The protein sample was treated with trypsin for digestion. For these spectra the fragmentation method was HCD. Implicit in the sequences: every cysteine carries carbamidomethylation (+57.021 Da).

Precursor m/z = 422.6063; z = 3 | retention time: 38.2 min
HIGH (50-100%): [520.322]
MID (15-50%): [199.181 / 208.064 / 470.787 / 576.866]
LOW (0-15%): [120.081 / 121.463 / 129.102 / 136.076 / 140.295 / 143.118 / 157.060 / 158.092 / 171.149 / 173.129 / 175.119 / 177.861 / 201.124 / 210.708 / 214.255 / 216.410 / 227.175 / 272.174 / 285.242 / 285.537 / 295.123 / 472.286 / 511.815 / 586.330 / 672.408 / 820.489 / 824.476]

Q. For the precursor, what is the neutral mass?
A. Using (m/z − 1.00728) × 3, the mass is 1264.797 Da.

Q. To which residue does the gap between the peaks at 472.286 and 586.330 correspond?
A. Observed difference: 114.044. Matching residue: asparagine (N). Residue mass: 114.043.

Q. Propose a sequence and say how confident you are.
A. LIVVVRNPVTR
Probability correct: 0.99

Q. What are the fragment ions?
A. y1-NH3 (158.092), VT-CO internal (173.129), y1 (175.119), a2 (199.181), VT internal (201.124), b2 (227.175), y8²⁺ (470.787), y4 (472.286), y9²⁺ (520.322), y10²⁺ (576.866), y5 (586.330), y7-NH3 (824.476)

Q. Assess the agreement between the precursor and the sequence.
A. With a calculated m/z of 422.6066, the error comes to -0.7 ppm.

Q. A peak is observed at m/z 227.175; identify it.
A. mz=227.175; ion=b2; description=the first 2 residues (LI), charge 1+

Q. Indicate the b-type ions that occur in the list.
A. b2.

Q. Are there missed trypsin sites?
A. Yes, 1; the enzyme did not cut after R6.